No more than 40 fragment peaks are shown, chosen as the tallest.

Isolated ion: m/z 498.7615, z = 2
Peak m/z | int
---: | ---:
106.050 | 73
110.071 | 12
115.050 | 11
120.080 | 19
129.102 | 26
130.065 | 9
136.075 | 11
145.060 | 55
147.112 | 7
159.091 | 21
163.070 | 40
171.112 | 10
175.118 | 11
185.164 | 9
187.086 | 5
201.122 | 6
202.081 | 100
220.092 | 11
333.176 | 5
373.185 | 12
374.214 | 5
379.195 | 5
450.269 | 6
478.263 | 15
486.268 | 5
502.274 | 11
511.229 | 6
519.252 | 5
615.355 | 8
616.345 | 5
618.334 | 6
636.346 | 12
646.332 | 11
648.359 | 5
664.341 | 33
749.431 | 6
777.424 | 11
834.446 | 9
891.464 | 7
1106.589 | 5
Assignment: KYSVWIGGS
Estimated confidence: 0.99
Also possible: none found
Modified residues: none
Formula: C47H69N11O13
Bond coverage: 6 of 8
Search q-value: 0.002
Stretches of unproven order: K1-S3
Peak labels:
y1 106.050
internal-GG 115.050
immonium Y 136.075
y2-H2O 145.060
immonium W 159.091
y2 163.070
internal-IG 171.112
y3-H2O 202.081
y3 220.092
y4 333.176
internal-SVW 373.185
b3 379.195
a4 450.269
b4 478.263
internal-SVWI 486.268
y5 519.252
a5 636.346
b5-H2O 646.332
b5 664.341
a6 749.431
b6 777.424
b7 834.446
b8 891.464

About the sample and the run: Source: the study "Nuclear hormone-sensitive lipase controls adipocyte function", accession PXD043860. Taxonomy: Homo sapiens. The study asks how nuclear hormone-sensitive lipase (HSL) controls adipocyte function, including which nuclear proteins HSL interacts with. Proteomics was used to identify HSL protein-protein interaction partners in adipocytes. The proteins had been digested by trypsin. Instrument: Q Exactive. Where isotope peaks gave a fragment's charge, it was converted to its singly charged m/z.